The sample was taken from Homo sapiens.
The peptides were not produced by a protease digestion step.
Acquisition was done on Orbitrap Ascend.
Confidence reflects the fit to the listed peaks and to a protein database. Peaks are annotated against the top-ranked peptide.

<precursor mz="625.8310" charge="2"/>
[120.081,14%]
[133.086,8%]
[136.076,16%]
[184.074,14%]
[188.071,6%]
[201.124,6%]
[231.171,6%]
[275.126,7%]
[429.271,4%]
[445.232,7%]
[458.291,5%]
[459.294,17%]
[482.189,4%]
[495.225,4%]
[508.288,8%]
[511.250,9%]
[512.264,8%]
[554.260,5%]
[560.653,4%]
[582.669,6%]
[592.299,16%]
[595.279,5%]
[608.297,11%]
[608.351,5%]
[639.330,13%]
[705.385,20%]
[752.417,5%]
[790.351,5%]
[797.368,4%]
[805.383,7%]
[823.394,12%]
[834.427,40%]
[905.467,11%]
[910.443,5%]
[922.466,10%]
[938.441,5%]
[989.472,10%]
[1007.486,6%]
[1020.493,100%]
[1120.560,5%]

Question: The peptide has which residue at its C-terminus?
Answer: Leucine or isoleucine [L/I].

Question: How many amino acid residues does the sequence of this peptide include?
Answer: Residues: 11.

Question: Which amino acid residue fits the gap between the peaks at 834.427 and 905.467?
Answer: Observed difference: 71.040. Matching residue: alanine (A). Residue mass: 71.037.

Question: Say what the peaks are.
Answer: 231.17 is y2 +VL, 275.13 is b2 +HH, 445.23 is b4 +VA, 592.30 is b5 +F, 705.39 is b6 +L, 834.43 is b7 +E, 905.47 is b8 +A, 1020.49 is b9 +D, 120.08 is immonium F

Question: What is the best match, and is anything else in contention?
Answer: HHVAFLEADVL (0.99)

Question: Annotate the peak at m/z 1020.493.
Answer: The signal at m/z 1020.493 is annotated b9: the first 9 residues (HHVAFLEAD), charge 1+.

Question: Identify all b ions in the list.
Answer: b2, b4, b5, b6, b7, b8 and b9.

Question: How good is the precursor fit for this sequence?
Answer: Theoretical m/z = 625.8300, thus error = +1.5 ppm.